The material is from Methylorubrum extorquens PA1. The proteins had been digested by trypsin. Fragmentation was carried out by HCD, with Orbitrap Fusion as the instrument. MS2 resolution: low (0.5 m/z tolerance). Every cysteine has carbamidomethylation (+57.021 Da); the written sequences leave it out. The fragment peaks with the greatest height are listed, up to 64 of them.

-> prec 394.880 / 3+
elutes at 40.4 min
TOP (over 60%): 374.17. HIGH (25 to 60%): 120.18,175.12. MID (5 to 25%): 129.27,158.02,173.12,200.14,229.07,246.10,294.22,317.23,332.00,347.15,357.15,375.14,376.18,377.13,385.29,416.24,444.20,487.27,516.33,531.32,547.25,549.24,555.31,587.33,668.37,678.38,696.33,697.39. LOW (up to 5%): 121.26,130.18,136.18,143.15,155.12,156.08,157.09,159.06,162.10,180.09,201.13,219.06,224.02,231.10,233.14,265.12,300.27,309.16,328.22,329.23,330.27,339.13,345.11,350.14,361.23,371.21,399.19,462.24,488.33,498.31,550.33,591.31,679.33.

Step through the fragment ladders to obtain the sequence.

The precursor has m/z 394.880 and charge 3+, which gives a neutral mass of 1181.618 Da.

y ladder (C-terminus first), start = water + proton (19.018):
y1 175.12: +156.10 = R
y2 246.10: +70.98 = A
y3 317.23: +71.13 = A
y4 374.17: +56.94 = G
y5 487.27: +113.10 = L/I
MH+ minus the last y ion: 695.36 = a gap that this step does not resolve

With a proton (1.007) as the starting point, the b ladder from the N-terminus reads:
b2 200.14: +199.13 = a gap that could be A + K/Q
b3 347.15: +147.01 = F
b4 462.24: +115.09 = D
b5 549.24: +87.00 = S
b6 696.33: +147.09 = F

Sequence with mass gaps: (199.13 Da)FDSFLGAAR. Read L as L or I.

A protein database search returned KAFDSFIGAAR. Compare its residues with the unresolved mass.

KA accounts for the 199.13 gap (calc. 199.132).
Whole peptide: calculated 1181.619 Da, measured 1181.618.

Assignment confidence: near certain, 99%
Marked peaks: 120.18 imm F, 175.12 y1, 200.14 b2, 229.07 y2-NH3, 246.10 y2, 317.23 y3, 347.15 b3, 357.15 y4-NH3, 361.23 y7++, 374.17 y4, 375.14 y4 isotope, 444.20 b4-H2O, 462.24 b4, 487.27 y5, 488.33 y5 isotope, 549.24 b5, 696.33 b6